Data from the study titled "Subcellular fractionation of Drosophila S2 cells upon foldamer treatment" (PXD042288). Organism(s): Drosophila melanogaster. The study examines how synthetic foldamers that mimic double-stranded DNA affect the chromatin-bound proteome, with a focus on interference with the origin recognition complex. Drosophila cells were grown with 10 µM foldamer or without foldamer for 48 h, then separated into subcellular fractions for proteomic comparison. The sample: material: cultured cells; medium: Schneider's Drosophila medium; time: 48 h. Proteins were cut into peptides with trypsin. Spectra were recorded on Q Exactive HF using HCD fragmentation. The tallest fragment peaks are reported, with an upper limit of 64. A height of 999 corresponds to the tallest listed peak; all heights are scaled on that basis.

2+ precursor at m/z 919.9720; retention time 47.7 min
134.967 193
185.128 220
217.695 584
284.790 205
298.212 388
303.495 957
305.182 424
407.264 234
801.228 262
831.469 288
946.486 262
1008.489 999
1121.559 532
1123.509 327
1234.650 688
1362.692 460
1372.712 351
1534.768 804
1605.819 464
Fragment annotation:
305.182	y3 +ASK
831.469	y8
946.486	y9 +D
1372.712	y13
1008.489	b8
1121.559	b9 +L
1234.650	b10 +L
1362.692	b11 +Q
1534.768	b13 +GD
1605.819	b14 +A
Top hit: YFRPTEVDLLQGDASK
Est. probability: 99%
Calculated monoisotopic mass: 1837.9210 Da; Intensity explained: 61%; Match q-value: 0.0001; Organism: Drosophila melanogaster; Measured neutral mass: 1837.929 Da; Residues whose order the peaks leave open: Y1-R3, P4-V7, G12-D13, S15-K16